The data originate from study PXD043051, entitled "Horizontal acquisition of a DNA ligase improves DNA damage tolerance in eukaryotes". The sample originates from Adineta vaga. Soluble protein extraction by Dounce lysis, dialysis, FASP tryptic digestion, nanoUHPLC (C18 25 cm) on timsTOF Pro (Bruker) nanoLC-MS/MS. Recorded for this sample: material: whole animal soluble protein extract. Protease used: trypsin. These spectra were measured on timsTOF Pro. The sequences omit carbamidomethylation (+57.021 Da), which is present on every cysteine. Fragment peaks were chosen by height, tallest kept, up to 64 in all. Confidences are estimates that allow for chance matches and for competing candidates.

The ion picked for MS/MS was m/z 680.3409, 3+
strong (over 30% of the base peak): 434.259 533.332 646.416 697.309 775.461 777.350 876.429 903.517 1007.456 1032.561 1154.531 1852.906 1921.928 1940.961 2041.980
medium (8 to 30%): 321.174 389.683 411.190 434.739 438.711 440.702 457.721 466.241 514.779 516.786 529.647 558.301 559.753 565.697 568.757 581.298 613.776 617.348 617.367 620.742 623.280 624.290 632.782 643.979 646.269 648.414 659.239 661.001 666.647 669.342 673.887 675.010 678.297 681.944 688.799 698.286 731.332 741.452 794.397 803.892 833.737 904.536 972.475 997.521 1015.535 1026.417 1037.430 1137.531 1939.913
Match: VSGDRFDVMEQEIVLSSK
Reliability: 99%
Other contenders: none
Calculated mass: 2038.0041 Da | Precursor error: -1.6 ppm | Share of listed intensity explained: 58% | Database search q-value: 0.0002
Annotated peaks: 321.17: y3, 434.26: y4, 438.71: b8^2, 516.79: y9^2, 533.33: y5, 559.75: b10-H2O^2, 568.76: b10^2, 632.78: b11^2, 646.42: y6, 688.80: b12-NH3^2, 697.31: b12^2, 775.46: y7, 777.35: b7, 876.43: b8, 903.52: y8, 1007.46: b9, 1015.54: y9-NH3, 1032.56: y9, 1852.91: y16, 1921.93: y17-H2O, 1939.91: y17